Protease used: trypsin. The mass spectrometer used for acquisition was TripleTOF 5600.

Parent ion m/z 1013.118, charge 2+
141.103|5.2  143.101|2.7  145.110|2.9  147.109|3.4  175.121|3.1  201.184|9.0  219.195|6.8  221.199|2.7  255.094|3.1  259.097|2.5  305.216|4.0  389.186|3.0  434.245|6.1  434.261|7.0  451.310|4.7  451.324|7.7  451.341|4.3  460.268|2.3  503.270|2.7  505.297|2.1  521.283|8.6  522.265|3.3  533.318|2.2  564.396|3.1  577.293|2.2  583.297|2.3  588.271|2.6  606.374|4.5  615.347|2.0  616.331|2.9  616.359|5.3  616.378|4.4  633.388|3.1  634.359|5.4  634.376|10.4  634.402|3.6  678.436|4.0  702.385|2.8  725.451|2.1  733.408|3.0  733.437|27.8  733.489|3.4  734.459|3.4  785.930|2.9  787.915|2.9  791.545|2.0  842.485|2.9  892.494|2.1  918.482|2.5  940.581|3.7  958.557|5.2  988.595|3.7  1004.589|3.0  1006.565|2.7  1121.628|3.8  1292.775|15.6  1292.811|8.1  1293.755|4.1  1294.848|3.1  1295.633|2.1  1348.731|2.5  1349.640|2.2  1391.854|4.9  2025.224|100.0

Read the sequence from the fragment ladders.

The neutral mass of the precursor (m/z 1013.118, 2+) is 2024.221 Da.

The y series is read from the C-terminus and starts from water plus a proton (19.018):
y1 451.324: +432.306 = K(+304.21)
y2 564.396: +113.072 = L/I
y3 678.436: +114.040 = N
y 1292.775: +614.339 = a gap (residues unknown)
y 1391.854: +99.079 = V
Step from the final y ion to the whole peptide (MH+): 633.37 = a gap (residues unknown)

b series from the N-terminal end, starting value H+ (1.007):
b1 434.261: +433.254 = E with the terminal +304.21
b2 521.283: +87.022 = S
b3 634.376: +113.093 = L/I
b4 733.437: +99.061 = V
b6 958.557: +225.120 = a gap that fits P + Q (order open)
b7 1121.628: +163.071 = Y

The complement of y 678.436 lies 226.17 from b 1121.628: maybe L/I + L/I

So far the sequence reads (itraq8)-ESLV{225.120}Y{226.17}NLK(itraq8), with masses in place of the unread parts. I and L are not distinguished.

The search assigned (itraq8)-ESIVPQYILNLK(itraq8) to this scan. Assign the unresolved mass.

225.120 = PQ (calculated 225.111)
226.17 = IL (calculated 226.168)
Its calculated mass is 2024.213 Da, and the precursor gives 2024.221.

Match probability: 99%
Marked peaks: 2025.22 = p; 733.44 = b4; 1292.78 = y8; 634.38 = b3; 521.28 = b2; 451.32 = y1; 434.26 = b1; 616.36 = b3-H2O; 958.56 = b6; 1391.85 = y9; 606.37 = a3; 678.44 = y3; 1121.63 = b7; 564.40 = y2; 1004.59 = p-NH3++; 503.27 = b2-H2O; 615.35 = internal PQYIL